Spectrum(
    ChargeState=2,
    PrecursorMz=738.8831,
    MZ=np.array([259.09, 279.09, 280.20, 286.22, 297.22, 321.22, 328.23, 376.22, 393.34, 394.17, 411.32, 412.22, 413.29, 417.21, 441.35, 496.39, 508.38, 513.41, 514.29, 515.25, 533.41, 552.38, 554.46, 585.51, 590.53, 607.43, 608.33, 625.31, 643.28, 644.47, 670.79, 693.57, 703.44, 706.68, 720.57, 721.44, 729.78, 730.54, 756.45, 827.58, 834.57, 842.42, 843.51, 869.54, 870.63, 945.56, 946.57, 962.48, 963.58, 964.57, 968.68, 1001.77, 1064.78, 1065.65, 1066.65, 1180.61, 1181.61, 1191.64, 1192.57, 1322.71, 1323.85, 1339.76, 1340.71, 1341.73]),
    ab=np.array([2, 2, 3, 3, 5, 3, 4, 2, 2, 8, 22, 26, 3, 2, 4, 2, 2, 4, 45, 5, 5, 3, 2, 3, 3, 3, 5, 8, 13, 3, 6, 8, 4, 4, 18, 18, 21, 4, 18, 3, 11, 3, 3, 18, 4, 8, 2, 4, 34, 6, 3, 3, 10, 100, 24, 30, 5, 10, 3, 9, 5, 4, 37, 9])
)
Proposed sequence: K(+8)C(cam)DPVILEPMMK(+8) (prob. 99%)
Theoretical neutral mass: 1475.7521 Da | Error: -0.3 ppm | Matched intensity: 79% | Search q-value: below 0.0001 | Protein match: Elongation factor G (fusA, A6QEJ9) | Residues: 595-606 | Organism: Staphylococcus aureus | Measured neutral mass: 1475.752 Da
Fragment matches: 286.22 -> y2; 417.21 -> y3; 514.29 -> y4; 643.28 -> y5; 756.45 -> y6; 869.54 -> y7; 968.68 -> y8; 1065.65 -> y9; 533.41 -> y9++; 1180.61 -> y10; 1340.71 -> y11; 297.22 -> b2; 412.22 -> b3; 608.33 -> b5; 721.44 -> b6; 834.57 -> b7; 963.58 -> b8; 1191.64 -> b10; 1322.71 -> b11; 496.39 -> y4-H2O; 625.31 -> y5-H2O; 280.20 -> b2-NH3; 394.17 -> b3-H2O; 703.44 -> b6-H2O; 945.56 -> b8-H2O; 729.78 -> precursor-H2O++; 413.29 -> b3 iso1; 515.25 -> y4 iso1; 644.47 -> y5 iso1; 870.63 -> y7 iso1; 964.57 -> b8 iso1; 1066.65 -> y9 iso1; 1181.61 -> y10 iso1; 1192.57 -> b10 iso1; 1323.85 -> b11 iso1; 1341.73 -> y11 iso1

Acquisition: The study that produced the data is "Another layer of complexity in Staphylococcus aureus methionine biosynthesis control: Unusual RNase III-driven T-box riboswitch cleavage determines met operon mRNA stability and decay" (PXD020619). The sample comes from Staphylococcus aureus subsp. aureus str. Newman. Recorded for this sample: strain: Newman; material: cells; medium: chemically defined medium without methionine; treatment: methionine addition after methionine deprivation; dose: 10 mM methionine. The enzyme used for digestion was trypsin. MS2 resolution: low (0.5 m/z tolerance).